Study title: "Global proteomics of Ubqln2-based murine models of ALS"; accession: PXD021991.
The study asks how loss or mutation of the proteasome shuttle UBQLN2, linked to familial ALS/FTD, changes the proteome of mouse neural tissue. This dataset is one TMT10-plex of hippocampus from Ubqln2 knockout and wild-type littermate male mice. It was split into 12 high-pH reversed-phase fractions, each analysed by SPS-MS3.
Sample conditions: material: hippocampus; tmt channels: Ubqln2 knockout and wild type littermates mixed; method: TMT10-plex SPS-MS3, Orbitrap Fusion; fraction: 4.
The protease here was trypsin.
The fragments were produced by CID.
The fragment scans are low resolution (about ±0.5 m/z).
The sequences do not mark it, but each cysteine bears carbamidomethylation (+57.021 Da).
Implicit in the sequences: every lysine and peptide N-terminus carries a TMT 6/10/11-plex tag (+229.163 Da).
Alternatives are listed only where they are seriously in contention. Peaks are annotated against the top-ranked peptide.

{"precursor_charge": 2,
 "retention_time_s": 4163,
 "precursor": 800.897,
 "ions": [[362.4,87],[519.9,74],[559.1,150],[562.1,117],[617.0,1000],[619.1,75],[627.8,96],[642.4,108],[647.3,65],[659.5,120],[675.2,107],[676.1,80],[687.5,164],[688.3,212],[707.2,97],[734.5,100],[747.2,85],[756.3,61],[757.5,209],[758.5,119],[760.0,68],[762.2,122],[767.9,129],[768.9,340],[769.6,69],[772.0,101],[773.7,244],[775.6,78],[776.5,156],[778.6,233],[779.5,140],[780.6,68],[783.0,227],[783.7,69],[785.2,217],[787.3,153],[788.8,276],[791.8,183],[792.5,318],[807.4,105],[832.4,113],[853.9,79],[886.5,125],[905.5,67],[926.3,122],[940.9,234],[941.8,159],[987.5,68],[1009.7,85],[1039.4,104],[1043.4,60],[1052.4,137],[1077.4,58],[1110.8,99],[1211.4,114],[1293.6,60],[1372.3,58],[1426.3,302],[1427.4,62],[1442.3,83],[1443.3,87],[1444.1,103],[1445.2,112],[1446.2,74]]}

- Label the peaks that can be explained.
  y5-18 = 559.1; b3 = 562.1; a4 = 647.3; b4 = 675.2; b5 = 776.5; precursor-18(2+) = 791.8; b6-18 = 905.5; y8 = 926.3; y9 = 1039.4; b8-18 = 1077.4; y11 = 1211.4; b10-18 = 1293.6; b11 = 1426.3; b11 iso1 = 1427.4

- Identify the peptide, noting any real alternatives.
  CTALTFTASEDR
How sure: 99%

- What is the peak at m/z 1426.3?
  The ion b11 accounts for m/z 1426.3: the first 11 residues (CTALTFTASED), charge 1+.

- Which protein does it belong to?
  tRNA (guanine-N(7)-)-methyltransferase non-catalytic subunit WDR4 (Wdr4, Q9EP82, Mus musculus), residues 107 to 118.